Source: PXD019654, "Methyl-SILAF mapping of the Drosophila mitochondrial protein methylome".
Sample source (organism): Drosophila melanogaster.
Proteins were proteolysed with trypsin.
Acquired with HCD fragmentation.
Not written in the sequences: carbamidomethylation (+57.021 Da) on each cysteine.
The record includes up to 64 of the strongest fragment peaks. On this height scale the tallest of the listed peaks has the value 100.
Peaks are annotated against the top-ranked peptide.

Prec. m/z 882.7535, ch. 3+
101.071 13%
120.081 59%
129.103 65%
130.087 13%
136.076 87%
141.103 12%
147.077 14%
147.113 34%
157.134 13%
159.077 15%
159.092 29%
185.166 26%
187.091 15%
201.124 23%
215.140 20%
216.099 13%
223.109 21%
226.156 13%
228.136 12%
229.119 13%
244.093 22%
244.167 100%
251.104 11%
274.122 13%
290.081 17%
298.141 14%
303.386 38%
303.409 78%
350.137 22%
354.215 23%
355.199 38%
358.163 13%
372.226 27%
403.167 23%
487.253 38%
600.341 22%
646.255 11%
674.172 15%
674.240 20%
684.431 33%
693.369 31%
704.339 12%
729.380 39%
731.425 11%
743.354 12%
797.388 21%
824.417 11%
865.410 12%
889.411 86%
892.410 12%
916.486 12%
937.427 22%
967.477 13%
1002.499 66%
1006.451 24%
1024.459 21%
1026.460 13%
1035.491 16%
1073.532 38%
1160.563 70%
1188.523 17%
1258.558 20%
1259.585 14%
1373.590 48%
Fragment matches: 147.113 y1, 244.167 y2, 372.226 y3, 487.253 y4, 600.341 y5, 729.380 y6, 889.411 y7, 1002.499 y8, 1073.532 y9, 1160.563 y10, 1259.585 y22^2, 298.141 b5^2, 937.427 b8, 1024.459 b9, 1258.558 b11, 1373.590 b12, 129.103 y1-18, 130.087 y1-17, 226.156 y2-18, 354.215 y3-18, 355.199 y3-17, 1006.451 b9-18, 159.077 internal SA, 201.124 internal IS, 216.099 internal DQ-28, 223.109 internal SY-28, 228.136 internal NI, 229.119 internal DL, 244.093 internal DQ, 251.104 internal SY, 274.122 internal IC, 290.081 internal CE, 350.137 internal YAD, 358.163 internal EID, 403.167 internal ICE, 101.071 imm. Q, 120.081 imm. F, 136.076 imm. Y
Best hit: KFMMGDNISYADLSAICEIDQPK, probability 0.99
Mods: only the fixed ones; Chemical formula: C114H180N28O38S3; Mass error: +8.0 ppm; Observed mass: 2645.239 Da; Stretches of unproven order: F2-G5, D6-I8, Y10-A11